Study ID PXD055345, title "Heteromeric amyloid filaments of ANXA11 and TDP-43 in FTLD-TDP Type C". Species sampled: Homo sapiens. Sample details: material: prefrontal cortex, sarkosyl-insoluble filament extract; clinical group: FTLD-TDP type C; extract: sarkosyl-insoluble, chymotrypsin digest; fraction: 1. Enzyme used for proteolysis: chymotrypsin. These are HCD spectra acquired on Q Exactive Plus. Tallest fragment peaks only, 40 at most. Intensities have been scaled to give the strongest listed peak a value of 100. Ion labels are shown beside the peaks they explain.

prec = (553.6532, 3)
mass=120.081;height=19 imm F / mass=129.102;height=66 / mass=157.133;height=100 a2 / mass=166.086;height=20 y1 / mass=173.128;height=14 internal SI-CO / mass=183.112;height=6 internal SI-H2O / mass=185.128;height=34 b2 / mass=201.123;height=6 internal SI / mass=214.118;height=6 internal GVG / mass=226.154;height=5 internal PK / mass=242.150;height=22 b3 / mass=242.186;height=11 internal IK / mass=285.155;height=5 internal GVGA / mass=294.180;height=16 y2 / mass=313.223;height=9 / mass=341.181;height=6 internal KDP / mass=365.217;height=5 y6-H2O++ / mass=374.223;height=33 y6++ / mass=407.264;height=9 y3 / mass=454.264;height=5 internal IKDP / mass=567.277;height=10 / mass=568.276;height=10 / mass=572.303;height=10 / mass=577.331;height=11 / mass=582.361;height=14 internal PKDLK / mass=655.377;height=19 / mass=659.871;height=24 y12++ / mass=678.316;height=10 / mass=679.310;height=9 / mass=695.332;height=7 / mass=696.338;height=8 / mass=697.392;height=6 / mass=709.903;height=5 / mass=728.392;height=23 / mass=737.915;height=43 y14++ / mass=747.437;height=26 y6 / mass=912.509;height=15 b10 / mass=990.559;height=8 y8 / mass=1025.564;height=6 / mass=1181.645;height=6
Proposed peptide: ALGVGASIKDPKDLKF
Match confidence: very strong, 99%
Monoisotopic mass: 1657.9403 Da
Backbone bonds with an ion: 8 of 15
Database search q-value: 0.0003
From protein: Peroxisomal multifunctional enzyme type 2 (HSD17B4, P51659)
Neutral mass: 1657.938 Da